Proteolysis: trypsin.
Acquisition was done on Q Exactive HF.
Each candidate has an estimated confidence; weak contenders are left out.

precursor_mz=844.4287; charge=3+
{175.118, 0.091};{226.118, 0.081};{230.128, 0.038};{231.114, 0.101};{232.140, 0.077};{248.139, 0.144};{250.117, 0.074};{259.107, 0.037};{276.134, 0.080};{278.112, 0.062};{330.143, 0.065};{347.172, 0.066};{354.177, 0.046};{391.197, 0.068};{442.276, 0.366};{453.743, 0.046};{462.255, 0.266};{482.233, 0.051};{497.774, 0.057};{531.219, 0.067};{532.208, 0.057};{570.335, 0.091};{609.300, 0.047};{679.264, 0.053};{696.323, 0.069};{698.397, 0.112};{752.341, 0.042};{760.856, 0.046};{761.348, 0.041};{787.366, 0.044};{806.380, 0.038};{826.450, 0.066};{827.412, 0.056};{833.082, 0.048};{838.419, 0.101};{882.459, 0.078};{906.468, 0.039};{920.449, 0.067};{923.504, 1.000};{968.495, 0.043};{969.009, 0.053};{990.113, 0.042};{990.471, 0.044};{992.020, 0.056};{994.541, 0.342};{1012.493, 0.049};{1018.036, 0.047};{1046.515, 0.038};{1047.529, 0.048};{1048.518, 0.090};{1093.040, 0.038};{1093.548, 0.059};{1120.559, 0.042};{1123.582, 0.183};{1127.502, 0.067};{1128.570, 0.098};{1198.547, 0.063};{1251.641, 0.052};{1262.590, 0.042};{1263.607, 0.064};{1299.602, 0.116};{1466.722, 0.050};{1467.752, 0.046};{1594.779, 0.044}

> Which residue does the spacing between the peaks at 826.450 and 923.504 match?
The distance between the peaks is 97.054, which fits the residue mass of proline (P), 97.053.

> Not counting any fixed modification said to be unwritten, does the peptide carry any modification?
No, none.

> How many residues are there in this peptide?
Peptide length = 22 residues.

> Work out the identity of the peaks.
y1 +R (175.118), y2 +G (232.140), y4 +PL (442.276), y5 +Q (570.335), y6 +Q (698.397), y7 +Q (826.450), y8 +P (923.504), y8^2 (462.255), y9 +A (994.541), y9^2 (497.774), y10 +E (1123.582), y11 +Q (1251.641), y13 +TN (1466.722), y14 +Q (1594.779), y17^2 +FKL (992.020), y20^2 +ASD (1128.570), b2 +QF (276.134), b3 +A (347.172), y8-NH3^2 (453.743), b2-NH3 (259.107), b3-NH3 (330.143), b5-H2O (531.219), b5-NH3 (532.208), b6-NH3 (679.264), b7-H2O (806.380), b8-NH3 (920.449), b9-H2O (1047.529), b11-NH3 (1263.607), b13-NH3^2 (760.856), a2 (248.139), precursor-H2O^3 (838.419), int(PQ) (226.118), int(PQQ) (354.177), int(PQQQ) (482.233)

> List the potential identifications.
QFASDFKLQTNQEAPQQQPLGR
Estimated confidence: 0.99
Likely also present: NYLTADGQFAYQNGK, charge 2, m/z 845.39; its peaks: b2 (278.112), b3 (391.197), y5 (609.300), y10 (1127.502), y11 (1198.547), y12 (1299.602)